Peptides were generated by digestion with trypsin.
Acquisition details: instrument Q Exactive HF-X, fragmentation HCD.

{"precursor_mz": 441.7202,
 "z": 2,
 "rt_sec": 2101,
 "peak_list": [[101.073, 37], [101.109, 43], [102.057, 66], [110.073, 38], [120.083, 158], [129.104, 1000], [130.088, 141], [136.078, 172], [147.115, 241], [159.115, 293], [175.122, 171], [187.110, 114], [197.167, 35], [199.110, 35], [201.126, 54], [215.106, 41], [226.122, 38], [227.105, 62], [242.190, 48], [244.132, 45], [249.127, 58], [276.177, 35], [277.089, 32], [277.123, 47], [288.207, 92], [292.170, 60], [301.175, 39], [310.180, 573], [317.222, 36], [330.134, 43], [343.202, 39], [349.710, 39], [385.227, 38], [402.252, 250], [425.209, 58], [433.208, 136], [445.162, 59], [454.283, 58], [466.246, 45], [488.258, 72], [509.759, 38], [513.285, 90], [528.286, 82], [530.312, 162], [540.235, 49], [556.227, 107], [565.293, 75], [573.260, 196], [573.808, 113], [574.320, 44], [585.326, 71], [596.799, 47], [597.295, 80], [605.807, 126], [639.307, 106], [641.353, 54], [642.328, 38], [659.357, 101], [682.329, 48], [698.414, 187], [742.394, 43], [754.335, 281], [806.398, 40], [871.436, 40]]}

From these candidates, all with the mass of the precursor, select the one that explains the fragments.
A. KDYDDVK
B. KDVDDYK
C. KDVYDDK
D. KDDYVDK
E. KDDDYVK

Candidate B: KDVDDYK.

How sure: 99%
Explained peaks: a1 101.11; y1-H2O 129.10; y1-NH3 130.09; imm Y 136.08; y1 147.12; b2-H2O 226.12; b2-NH3 227.11; b2 244.13; y2-H2O 292.17; y2 310.18; int(DVD) 330.13; b3 343.20; y3 425.21; prec-NH3^2 433.21; int(DVDD) 445.16; y4 540.24; b5-NH3 556.23; b5 573.26; y5 639.31; y6 754.34